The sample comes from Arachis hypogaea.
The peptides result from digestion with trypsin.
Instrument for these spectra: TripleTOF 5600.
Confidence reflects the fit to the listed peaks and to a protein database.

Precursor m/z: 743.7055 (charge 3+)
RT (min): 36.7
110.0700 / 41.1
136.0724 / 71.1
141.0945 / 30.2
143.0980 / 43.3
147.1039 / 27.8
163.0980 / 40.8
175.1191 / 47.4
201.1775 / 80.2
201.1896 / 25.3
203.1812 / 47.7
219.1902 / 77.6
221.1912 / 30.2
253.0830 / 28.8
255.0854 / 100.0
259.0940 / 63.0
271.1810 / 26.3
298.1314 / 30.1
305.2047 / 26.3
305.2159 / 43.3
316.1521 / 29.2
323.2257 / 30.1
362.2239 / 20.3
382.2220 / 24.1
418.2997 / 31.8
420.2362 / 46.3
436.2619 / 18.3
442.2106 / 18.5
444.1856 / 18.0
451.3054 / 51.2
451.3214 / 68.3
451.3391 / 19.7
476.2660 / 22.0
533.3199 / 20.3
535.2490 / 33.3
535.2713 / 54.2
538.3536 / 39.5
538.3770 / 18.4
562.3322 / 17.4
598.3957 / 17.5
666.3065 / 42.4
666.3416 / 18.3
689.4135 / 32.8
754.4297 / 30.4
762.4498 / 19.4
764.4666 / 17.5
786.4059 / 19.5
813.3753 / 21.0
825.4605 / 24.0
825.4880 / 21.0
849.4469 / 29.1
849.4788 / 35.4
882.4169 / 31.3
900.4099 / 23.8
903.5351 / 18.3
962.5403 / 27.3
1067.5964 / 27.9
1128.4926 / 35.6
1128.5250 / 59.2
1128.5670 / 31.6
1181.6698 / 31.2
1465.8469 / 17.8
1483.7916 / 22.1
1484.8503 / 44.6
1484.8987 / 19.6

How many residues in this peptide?
14 residues long.

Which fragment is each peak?
451.3214 is y1 +K(+304.21), 538.3536 is y2 +S, 754.4297 is y4 +SE, 825.4605 is y5 +A, 420.2362 is b1 +(+304.21)-D, 535.2713 is b2 +D, 666.3065 is b3 +M, 813.3753 is b4 +F, 900.4099 is b5 +S, 1128.5250 is b7 +LD, 305.2159 is tag ion

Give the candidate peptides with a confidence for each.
{"(+304.21)-DDMFSLDLYASESK(+304.21)": "99%"}